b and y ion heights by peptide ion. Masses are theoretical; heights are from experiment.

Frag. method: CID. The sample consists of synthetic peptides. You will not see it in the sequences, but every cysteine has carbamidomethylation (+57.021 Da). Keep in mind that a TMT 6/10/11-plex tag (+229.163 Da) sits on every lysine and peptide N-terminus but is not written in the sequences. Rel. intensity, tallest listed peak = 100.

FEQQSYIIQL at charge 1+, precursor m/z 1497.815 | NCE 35
506.281 4 b2
634.340 6 b3
762.398 14 b4
849.430 18 b5
1012.494 50 b6
1125.578 100 b7
1238.662 96 b8
1366.720 57 b9

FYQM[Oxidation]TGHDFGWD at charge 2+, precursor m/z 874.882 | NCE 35
320.124 4 y2
377.146 7 y3
388.654 1 y6²⁺
524.214 9 y4
540.302 5 b2
541.206 8 y9²⁺
555.766 14 b7²⁺
605.235 2 y10²⁺
613.279 79 b8²⁺
639.241 5 y5
668.361 12 b3
686.813 58 b9²⁺
715.324 100 b10²⁺
776.300 29 y6
808.364 91 b11²⁺
815.396 12 b4
833.321 23 y7
916.444 10 b5
934.369 7 y8
973.465 13 b6
1081.404 3 y9
1110.524 20 b7
1225.551 16 b8
1372.526 5 y11
1429.641 2 b10

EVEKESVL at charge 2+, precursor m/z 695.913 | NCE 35
359.213 18 b1
458.281 10 b2
472.794 18 b4²⁺
537.316 71 b5²⁺
580.832 100 b6²⁺
587.324 25 b3
630.366 89 b7²⁺
804.503 22 y5
933.545 12 y6
1032.614 22 y7
1073.624 2 b5
1160.656 2 b6